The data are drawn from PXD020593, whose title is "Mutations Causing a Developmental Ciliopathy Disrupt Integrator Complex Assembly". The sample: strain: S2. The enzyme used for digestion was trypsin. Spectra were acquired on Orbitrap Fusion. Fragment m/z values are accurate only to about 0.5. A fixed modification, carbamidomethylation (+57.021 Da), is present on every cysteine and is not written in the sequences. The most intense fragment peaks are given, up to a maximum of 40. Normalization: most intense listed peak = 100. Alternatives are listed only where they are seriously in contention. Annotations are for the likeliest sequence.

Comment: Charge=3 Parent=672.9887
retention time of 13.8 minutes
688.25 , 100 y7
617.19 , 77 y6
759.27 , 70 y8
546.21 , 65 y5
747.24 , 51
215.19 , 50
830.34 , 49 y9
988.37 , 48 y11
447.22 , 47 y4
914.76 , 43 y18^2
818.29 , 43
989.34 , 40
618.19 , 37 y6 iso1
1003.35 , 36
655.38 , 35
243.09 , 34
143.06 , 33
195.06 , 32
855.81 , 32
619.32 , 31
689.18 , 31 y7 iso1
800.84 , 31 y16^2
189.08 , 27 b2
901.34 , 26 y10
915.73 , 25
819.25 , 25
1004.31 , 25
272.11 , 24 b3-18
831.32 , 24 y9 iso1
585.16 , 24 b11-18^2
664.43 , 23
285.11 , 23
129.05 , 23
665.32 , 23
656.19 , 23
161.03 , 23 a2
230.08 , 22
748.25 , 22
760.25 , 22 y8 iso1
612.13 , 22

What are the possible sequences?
{"STTQCSNHLSAAAAAVNASR": "very strong, 99%"}

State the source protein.
Wee1-like protein kinase (Wee1, P54350, Drosophila melanogaster), residues 112 to 131.

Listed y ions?
y4, y5, y6, y7, y8, y9, y10, y11, y16 and y18.